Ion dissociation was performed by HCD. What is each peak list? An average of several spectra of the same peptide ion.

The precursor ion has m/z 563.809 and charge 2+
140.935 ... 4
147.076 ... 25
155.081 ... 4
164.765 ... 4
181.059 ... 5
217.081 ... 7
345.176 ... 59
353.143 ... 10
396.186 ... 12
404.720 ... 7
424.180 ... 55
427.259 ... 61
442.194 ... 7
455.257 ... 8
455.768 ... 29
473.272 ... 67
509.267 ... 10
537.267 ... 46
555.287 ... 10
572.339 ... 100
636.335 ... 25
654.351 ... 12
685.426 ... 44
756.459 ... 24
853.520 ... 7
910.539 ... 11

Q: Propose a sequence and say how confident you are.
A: {"ESGPALVKPTQ": 0.99}

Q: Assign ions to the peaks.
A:
- 572.339: y(5)
- 473.272: y(4)
- 427.259: y(8)^2+
- 345.176: y(3)
- 424.180: b(5)-H2O
- 537.267: b(6)-H2O
- 685.426: y(6)
- 455.768: y(9)^2+
- 636.335: b(7)-H2O
- 147.076: y(1)
- 756.459: y(7)
- 654.351: b(7)
- 910.539: y(9)
- 353.143: b(4)-H2O
- 555.287: b(6)
- 455.257: y(4)-H2O
- 217.081: b(2)
- 442.194: b(5)
- 853.520: y(8)
- 155.081: GP internal

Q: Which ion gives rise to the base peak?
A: You are looking at y(5) at m/z 572.339, which corresponds to the last 5 residues (VKPTQ), charge 1+.

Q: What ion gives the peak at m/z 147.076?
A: The peak at m/z 147.076 is y(1): the last residue (Q), charge 1+.

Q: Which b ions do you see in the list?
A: b2, b5, b6 and b7.

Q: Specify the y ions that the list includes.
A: y1, y3, y4, y5, y6, y7, y8 and y9.